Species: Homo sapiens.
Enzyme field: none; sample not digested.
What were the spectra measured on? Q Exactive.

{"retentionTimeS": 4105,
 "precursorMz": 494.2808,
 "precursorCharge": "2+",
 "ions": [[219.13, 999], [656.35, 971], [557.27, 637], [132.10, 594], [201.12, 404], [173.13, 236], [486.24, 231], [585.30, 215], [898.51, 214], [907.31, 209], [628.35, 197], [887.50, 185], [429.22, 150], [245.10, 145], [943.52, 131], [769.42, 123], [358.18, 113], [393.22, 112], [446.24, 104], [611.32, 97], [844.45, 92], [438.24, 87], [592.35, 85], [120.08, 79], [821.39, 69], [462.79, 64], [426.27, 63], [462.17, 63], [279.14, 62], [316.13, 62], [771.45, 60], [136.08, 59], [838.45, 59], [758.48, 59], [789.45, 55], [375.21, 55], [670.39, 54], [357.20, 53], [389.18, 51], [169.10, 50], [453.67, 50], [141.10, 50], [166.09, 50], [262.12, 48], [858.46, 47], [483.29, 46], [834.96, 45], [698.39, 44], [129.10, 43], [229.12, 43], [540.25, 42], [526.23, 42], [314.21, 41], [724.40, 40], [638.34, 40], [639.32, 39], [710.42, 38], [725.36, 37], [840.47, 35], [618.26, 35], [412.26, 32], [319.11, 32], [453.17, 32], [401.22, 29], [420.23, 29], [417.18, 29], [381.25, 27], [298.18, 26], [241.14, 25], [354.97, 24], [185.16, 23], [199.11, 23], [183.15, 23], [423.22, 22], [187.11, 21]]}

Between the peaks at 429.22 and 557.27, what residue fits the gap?
Taking the difference yields 128.05, in agreement with glutamine (Q), residue mass 128.06.

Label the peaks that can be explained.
[(132.10, "y1 +L"), (219.13, "y2 +S"), (169.10, "b2 +AP"), (316.13, "b3 +M[Oxidation]"), (429.22, "b4 +L"), (557.27, "b5 +Q"), (656.35, "b6 +V"), (769.42, "b7 +L"), (201.12, "y2-18"), (314.21, "y3-18"), (898.51, "y8-18"), (639.32, "b6-17"), (838.45, "b8-18"), (141.10, "a2"), (401.22, "a4"), (628.35, "a6"), (245.10, "internal PM[Oxidation]"), (358.18, "internal PM[Oxidation]L"), (389.18, "internal M[Oxidation]LQ"), (486.24, "internal PM[Oxidation]LQ"), (585.30, "internal PM[Oxidation]LQV"), (698.39, "internal PM[Oxidation]LQVL")]

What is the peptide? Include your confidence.
1. APM[Oxidation]LQVLSL | 99%

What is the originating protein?
Transforming growth factor beta activator LRRC33 (NRROS, Q86YC3), residues 510 to 518.

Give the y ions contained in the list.
y1 and y2.

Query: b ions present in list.
b2, b3, b4, b5, b6 and b7.